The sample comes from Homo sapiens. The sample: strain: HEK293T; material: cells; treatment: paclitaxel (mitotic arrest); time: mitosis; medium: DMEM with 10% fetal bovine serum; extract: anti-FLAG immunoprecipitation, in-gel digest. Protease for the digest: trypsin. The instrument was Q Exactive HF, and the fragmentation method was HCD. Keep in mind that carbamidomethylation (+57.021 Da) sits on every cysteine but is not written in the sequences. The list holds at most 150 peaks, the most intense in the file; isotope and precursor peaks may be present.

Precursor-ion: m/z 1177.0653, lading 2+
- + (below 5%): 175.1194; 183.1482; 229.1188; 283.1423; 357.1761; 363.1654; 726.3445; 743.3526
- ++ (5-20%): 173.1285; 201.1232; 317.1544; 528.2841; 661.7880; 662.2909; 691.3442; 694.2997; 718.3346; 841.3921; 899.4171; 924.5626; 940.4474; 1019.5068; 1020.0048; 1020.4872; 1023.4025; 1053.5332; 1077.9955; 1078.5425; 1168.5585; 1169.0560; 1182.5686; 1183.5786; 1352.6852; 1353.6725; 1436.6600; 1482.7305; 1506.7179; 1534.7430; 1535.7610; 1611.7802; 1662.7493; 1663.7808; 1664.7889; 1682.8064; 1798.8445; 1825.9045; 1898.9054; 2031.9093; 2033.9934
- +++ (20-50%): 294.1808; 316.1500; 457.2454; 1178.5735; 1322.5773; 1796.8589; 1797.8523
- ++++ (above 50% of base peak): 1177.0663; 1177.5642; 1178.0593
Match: TVDLQDAEEAVELVQYAYFK, carrying a sodium ion in place of a proton (+21.982 Da) at an undetermined site, strong
Protein match: DNA replication licensing factor MCM3 (MCM3, P25205)
Location: 636-655
Assignments:
m/z 294.1808: y2
m/z 457.2454: y3
m/z 528.2841: y4
m/z 691.3442: y5
m/z 1182.5686: y9
m/z 1352.6852: y11
m/z 841.3921: y14^2
m/z 1796.8589: y15
m/z 1019.5068: y17^2
m/z 201.1232: b2
m/z 316.1500: b3
m/z 743.3526: b7
m/z 1322.5773: b12
m/z 1534.7430: b14
m/z 1662.7493: b15
m/z 1663.7808: y14-H2O
m/z 726.3445: b7-NH3
m/z 173.1285: a2
m/z 1168.5585: precursor-NH3^2
m/z 1177.0663: precursor^2
m/z 229.1188: internal DL
m/z 357.1761: internal DLQ
m/z 363.1654: internal QYA
m/z 317.1544: b3 iso1
m/z 1020.0048: y17^2 iso1
m/z 1169.0560: precursor-NH3^2 iso1
m/z 1177.5642: precursor^2 iso1
m/z 1178.0593: precursor^2 iso2
m/z 1183.5786: y9 iso1
m/z 1664.7889: y14-H2O iso1
m/z 1797.8523: y15 iso1
m/z 1798.8445: y15 iso2